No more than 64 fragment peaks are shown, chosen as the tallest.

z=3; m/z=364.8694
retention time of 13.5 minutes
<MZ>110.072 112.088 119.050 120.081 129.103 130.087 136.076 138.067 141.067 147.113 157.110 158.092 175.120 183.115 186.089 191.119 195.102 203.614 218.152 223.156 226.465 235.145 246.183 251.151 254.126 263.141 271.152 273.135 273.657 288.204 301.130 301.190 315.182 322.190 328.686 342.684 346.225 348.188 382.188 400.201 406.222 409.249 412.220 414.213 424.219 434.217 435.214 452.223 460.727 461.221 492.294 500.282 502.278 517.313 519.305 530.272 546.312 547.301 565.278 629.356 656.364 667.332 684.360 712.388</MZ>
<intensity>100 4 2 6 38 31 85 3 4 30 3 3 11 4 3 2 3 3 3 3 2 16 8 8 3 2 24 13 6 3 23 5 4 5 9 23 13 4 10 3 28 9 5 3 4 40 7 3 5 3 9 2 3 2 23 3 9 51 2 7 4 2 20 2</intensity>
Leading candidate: RNYLHYVK (confident, 99%)
Formula: C51H77N15O12
Calculated monoisotopic mass: 1091.5876 Da
Share of listed intensity explained: 79%
Bond coverage: 6 of 7
Observed mass: 1091.586 Da
Fragment annotation:
110.072 → Imm-H
136.076 → Imm-Y
547.301 → b4
434.217 → b3
129.103 → y1-H2O
130.087 → y1-NH3
147.113 → y1
406.222 → a3
271.152 → b2
519.305 → a4
301.130 → int. HY
342.684 → b5++
684.360 → b5
235.145 → int. YV-CO
273.135 → int. HY-CO
409.249 → y3
546.312 → y4
246.183 → y2
251.151 → int. LH
273.657 → y4++
656.364 → a5
424.219 → b6++
112.088 → Imm-R-NH3
223.156 → int. LH-CO
400.201 → int. HYV
414.213 → int. YLH
254.126 → b2-NH3
530.272 → b4-NH3
667.332 → b5-NH3
263.141 → int. YV

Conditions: Protease used: trypsin. Fragmented by HCD.